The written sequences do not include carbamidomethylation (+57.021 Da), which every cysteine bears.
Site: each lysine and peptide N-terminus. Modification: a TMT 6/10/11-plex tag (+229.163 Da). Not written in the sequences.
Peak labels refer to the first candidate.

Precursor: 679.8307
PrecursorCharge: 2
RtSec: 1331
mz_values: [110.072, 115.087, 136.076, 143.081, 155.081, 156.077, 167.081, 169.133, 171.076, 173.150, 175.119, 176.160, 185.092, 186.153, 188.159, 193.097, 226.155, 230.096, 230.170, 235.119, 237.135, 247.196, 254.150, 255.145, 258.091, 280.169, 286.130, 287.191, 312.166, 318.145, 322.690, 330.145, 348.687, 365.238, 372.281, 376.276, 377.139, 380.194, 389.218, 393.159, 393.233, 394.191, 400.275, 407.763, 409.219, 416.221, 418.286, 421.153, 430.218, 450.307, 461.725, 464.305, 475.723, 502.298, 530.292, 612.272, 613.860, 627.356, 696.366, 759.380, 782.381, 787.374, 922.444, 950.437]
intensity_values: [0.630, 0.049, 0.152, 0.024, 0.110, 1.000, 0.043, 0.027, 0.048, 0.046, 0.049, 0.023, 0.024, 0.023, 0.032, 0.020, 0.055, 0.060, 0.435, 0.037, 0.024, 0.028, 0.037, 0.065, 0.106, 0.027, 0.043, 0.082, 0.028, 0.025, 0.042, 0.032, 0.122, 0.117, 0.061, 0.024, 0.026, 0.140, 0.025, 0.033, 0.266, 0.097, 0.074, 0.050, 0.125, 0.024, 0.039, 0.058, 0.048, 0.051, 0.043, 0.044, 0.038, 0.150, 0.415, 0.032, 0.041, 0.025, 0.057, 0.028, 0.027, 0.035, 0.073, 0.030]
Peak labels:
  110.07 immonium H
  136.08 immonium Y
  155.08 int(PG)
  156.08 y1
  230.10 int(PC-CO)
  230.17 tag ion
  235.12 int(HP)
  237.14 y2-H2O
  254.15 int(PGV)
  255.15 y2
  258.09 int(PC)
  312.17 y3
  318.15 int(YPG)
  365.24 a1
  393.23 b1
  394.19 b4++
  409.22 y4
  421.15 int(PCY)
  475.72 b5++
  502.30 a2
  530.29 b2
  759.38 a4
  787.37 b4
  922.44 a5
  950.44 b5
Peptide call: YHPCYPGVH (confidence 99%)
Calculated monoisotopic mass: 1357.6440 Da
Intensity explained: 71%
Cleavages seen: 7 of 8
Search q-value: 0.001
Taxon: Homo sapiens
Termini: one end was not made by the enzyme
Order taken from the database: P3-C4

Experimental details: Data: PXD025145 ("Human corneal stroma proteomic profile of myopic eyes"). The specimen is from Homo sapiens. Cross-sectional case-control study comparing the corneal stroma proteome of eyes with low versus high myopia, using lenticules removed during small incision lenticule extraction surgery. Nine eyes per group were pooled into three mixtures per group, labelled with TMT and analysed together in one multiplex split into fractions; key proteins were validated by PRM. Proteolysis was carried out with trypsin. Acquisition details: instrument Q Exactive, fragmentation HCD.